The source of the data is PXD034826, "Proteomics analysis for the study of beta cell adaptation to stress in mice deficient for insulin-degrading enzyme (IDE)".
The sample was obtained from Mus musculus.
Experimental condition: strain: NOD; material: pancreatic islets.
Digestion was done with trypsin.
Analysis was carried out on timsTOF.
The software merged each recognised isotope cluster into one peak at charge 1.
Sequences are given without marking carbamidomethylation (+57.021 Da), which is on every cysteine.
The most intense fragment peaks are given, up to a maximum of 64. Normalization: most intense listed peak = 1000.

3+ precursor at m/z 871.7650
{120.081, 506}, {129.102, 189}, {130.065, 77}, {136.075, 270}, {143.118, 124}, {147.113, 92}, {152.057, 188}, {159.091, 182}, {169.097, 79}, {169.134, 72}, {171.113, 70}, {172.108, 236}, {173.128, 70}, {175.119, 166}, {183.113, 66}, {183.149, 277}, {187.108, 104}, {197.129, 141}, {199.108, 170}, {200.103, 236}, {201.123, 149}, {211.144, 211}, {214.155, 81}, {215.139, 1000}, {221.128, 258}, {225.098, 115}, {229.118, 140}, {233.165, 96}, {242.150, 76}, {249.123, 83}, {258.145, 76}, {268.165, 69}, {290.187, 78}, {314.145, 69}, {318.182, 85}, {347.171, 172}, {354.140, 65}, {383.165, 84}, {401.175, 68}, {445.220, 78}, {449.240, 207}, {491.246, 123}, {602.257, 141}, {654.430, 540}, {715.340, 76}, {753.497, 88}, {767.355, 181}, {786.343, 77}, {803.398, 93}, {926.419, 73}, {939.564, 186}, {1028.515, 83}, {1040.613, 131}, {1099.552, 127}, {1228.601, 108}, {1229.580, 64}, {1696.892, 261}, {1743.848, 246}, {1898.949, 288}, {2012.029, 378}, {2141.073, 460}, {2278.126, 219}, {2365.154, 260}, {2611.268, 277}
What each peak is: y(1)+ +R = 175.12, y(6)+ = 654.43, y(7)+ +V = 753.50, y(9)+ +GE = 939.56, y(10)+ +T = 1040.61, y(16)+ = 1696.89, y(18)+ +SD = 1898.95, y(19)+ +L = 2012.03, y(20)+ +E = 2141.07, y(21)+ +H = 2278.13, y(22)+ +S = 2365.15, b(2)+ +TF = 249.12, b(5)+ +SHE = 602.26, b(6)+ +L = 715.34, a(2)+ = 221.13, internal FGL = 318.18, internal SHE = 354.14, immonium F = 120.08
Hits:
#1 TFSHELSDFGLESTTGEVPVVAIR with a sodium ion in place of a proton (+21.982 Da); the site is not settled (40%)
#2 something unlisted (60%)
Neutral mass: 2612.273 Da